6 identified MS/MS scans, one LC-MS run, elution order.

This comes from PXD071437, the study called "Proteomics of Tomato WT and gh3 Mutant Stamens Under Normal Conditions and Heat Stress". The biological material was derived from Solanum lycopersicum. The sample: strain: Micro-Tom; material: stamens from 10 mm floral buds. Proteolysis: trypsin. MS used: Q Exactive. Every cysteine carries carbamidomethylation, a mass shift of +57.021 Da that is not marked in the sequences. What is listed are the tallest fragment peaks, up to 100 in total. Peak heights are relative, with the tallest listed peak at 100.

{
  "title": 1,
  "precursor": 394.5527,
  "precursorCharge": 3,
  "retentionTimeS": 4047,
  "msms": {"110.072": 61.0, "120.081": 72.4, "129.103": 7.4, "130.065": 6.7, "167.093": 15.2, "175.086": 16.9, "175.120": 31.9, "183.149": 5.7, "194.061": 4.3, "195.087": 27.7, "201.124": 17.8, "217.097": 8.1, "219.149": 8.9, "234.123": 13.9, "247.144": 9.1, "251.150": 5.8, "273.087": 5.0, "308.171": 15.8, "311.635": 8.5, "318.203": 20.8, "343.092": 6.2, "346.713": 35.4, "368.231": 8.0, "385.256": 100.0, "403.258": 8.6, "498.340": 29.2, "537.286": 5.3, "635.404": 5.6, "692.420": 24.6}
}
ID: NFDIGHIPLR, probability 0.99
Elemental formula: C54H84N16O14
Share of listed intensity explained: 81%
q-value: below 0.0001
Order not shown by the fragments: N1-D3, P8-L9
Fragment assignments: 110.072 (imm H), 120.081 (imm F), 167.093 (internal GH-CO), 175.120 (y1), 195.087 (internal GH), 234.123 (a2), 251.150 (internal HI), 308.171 (internal IGH), 318.203 (y5^2), 346.713 (y6^2), 368.231 (y3-NH3), 385.256 (y3), 403.258 (y7^2), 498.340 (y4), 635.404 (y5), 692.420 (y6)

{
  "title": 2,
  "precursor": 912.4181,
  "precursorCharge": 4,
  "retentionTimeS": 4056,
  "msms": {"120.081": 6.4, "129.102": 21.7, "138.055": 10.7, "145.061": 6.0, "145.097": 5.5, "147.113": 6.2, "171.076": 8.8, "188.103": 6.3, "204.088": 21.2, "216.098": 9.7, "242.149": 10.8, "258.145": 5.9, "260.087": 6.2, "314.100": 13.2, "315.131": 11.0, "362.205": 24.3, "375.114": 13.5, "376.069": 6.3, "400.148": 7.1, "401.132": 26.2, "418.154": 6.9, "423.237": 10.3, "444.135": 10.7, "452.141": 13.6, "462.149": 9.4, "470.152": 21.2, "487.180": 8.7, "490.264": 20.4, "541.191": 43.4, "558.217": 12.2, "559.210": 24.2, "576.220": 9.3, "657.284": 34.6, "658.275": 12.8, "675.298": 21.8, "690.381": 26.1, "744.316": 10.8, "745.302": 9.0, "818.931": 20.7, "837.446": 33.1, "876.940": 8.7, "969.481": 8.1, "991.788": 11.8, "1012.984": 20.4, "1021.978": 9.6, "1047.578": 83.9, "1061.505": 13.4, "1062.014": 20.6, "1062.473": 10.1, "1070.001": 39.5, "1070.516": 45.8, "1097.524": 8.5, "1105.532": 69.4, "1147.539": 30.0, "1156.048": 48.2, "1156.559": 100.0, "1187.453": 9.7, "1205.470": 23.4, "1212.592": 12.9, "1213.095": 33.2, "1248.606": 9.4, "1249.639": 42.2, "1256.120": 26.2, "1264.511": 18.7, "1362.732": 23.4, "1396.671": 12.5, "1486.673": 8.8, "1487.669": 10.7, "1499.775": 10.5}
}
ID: QSDSSAVSGDDSSLTANSADDHHLSDPIFSLQSQK, probability 0.99
Elemental formula: C149H232N44O63
Share of listed intensity explained: 76%
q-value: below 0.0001
Order not shown by the fragments: Q1-S2, D3-S4, S5-A6, S8-S12, A19-D21, S25-D26, P27-I28, S30-L31, S33-Q34
Fragment assignments: 120.081 (imm F), 129.102 (y1-H2O), 145.061 (internal SG), 147.113 (y1), 188.103 (a2), 216.098 (b2), 242.149 (internal LQ), 258.145 (y2-NH3), 260.087 (internal SGD), 314.100 (b3-NH3), 362.205 (y3), 375.114 (internal SGDD), 400.148 (b4-H2O), 401.132 (b4-NH3), 418.154 (b4), 487.180 (b5-H2O), 490.264 (y4), 558.217 (b6-H2O), 559.210 (b6-NH3), 576.220 (b6), 657.284 (b7-H2O), 658.275 (b7-NH3), 675.298 (b7), 690.381 (y6), 744.316 (b8-H2O), 745.302 (b8-NH3), 818.931 (y14^2), 837.446 (y7), 969.481 (y17^2), 1012.984 (y18^2), 1047.578 (y9), 1061.505 (y19-NH3^2), 1062.014 (y19-NH3^2 isotope), 1070.001 (y19^2), 1105.532 (y20^2), 1147.539 (y21-NH3^2), 1156.048 (y21^2), 1156.559 (y21^2 isotope), 1205.470 (b13-H2O), 1212.592 (y22^2), 1213.095 (y22^2 isotope), 1249.639 (y11), 1256.120 (y23^2), 1362.732 (y12), 1486.673 (y28^2), 1499.775 (y13)

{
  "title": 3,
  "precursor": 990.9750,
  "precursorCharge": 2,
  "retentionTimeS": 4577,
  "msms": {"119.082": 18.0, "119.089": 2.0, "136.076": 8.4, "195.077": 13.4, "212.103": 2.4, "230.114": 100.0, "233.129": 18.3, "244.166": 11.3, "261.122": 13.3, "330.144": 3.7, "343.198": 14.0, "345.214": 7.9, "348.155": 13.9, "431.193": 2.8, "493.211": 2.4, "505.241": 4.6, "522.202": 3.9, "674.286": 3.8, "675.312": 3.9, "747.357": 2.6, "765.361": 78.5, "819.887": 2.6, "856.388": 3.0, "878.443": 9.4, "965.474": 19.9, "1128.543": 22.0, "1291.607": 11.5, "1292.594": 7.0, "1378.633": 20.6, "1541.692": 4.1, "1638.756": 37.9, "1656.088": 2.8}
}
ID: TQLPYSYYSLPYCTPK, probability 0.99
Elemental formula: C93H133N19O27S
Share of listed intensity explained: 88%
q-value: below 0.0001
Order not shown by the fragments: T1-Q2, P11-Y12, P15-K16
Fragment assignments: 136.076 (imm Y), 212.103 (b2-H2O), 230.114 (b2), 233.129 (internal PY-CO), 244.166 (y2), 261.122 (internal PY), 330.144 (internal PYS-H2O), 343.198 (b3), 345.214 (y3), 348.155 (internal PYS), 505.241 (y4), 522.202 (internal PYCT), 674.286 (internal PYSYY), 747.357 (y6-H2O), 765.361 (y6), 819.887 (y13^2), 878.443 (y7), 965.474 (y8), 1128.543 (y9), 1291.607 (y10), 1378.633 (y11), 1541.692 (y12), 1638.756 (y13)

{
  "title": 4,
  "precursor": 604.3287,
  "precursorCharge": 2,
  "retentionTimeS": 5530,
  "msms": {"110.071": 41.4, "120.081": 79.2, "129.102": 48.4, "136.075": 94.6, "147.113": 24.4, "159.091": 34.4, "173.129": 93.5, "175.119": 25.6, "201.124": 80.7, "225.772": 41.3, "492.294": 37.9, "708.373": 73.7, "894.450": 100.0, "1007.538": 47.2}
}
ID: SILWTDFGLR, probability 0.99
Elemental formula: C57H86N14O15
Share of listed intensity explained: 70%
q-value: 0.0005
Order not shown by the fragments: S1-I2, T5-D6, F7-L9
Fragment assignments: 120.081 (imm F), 159.091 (imm W), 173.129 (a2), 175.119 (y1), 201.124 (b2), 492.294 (y4), 708.373 (y6), 894.450 (y7), 1007.538 (y8)

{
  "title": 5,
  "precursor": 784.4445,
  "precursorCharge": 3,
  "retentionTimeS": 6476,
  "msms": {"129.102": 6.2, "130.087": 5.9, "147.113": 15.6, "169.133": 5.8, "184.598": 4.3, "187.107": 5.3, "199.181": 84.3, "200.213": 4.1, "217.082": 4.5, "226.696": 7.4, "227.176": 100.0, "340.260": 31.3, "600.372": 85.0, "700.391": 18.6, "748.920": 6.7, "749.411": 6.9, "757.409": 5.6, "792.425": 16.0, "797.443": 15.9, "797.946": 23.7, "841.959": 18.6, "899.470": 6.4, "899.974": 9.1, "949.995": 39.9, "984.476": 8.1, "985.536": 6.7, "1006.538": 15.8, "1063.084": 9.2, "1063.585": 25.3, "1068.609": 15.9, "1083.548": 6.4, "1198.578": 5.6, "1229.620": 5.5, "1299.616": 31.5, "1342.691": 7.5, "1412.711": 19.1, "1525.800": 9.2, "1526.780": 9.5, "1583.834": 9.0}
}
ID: LLLLTDVAGILEDRNDPGSLVK, probability 0.99
Elemental formula: C104H179N27O34
Share of listed intensity explained: 68%
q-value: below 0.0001
Order not shown by the fragments: A8-I10, E12-D13, R14-D16, P17-V21
Fragment assignments: 129.102 (y1-H2O), 130.087 (y1-NH3), 147.113 (y1), 199.181 (a2), 217.082 (internal TD), 227.176 (b2), 340.260 (b3), 600.372 (y6), 792.425 (y15^2), 841.959 (y16^2), 899.470 (y17^2), 899.974 (y17^2 isotope), 949.995 (y18^2), 985.536 (y9), 1006.538 (y19^2), 1063.084 (y20^2), 1083.548 (y10-NH3), 1229.620 (y11), 1342.691 (y12), 1583.834 (y15)

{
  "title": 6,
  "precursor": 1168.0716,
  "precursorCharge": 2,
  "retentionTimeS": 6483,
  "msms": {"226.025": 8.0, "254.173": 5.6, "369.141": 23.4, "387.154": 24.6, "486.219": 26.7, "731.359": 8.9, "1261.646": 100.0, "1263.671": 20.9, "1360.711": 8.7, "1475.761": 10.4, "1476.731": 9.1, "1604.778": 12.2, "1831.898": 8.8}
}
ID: [+42.0106]-STSSVNLEDVPSESLMSELLR, probability 0.90
Elemental formula: C97H163N25O39S
Share of listed intensity explained: 75%
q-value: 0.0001
Order not shown by the fragments: S1-V5, N6-L7, P11-R21
Fragment assignments: 387.154 (b4-H2O), 486.219 (b5-H2O), 731.359 (b7), 1261.646 (y11), 1360.711 (y12), 1475.761 (y13), 1604.778 (y14), 1831.898 (y16)